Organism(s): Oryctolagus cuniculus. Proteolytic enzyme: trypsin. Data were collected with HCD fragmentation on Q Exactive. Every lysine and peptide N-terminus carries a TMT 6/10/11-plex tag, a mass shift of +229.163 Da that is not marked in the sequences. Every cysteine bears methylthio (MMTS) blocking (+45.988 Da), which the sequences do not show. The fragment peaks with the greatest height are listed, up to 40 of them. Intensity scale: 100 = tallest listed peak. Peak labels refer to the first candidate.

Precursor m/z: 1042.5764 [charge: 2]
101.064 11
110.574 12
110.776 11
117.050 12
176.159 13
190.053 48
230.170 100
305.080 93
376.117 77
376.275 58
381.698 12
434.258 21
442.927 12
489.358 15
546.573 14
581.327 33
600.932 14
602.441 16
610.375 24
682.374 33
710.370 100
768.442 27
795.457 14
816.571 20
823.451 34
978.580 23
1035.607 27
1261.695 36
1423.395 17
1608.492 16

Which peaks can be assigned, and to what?
230.170	cleaved tag
376.275	y1
434.258	b2
581.327	b3
610.375	y3
682.374	a4
710.370	b4
768.442	y5
795.457	a5
823.451	b5
978.580	y7
1035.607	y8
1261.695	y10

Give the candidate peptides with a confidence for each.
  FGFELPEGPLGTSFK: near certain

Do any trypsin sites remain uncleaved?
No.

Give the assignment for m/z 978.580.
m/z: 978.580 | Ion: y7 | Description: the last 7 residues (PLGTSFK), charge 1+

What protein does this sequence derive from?
Thioredoxin-interacting protein (TXNIP, A0A5F9DBH3), residues 101 to 115.

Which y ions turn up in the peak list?
y1, y3, y5, y7, y8 and y10.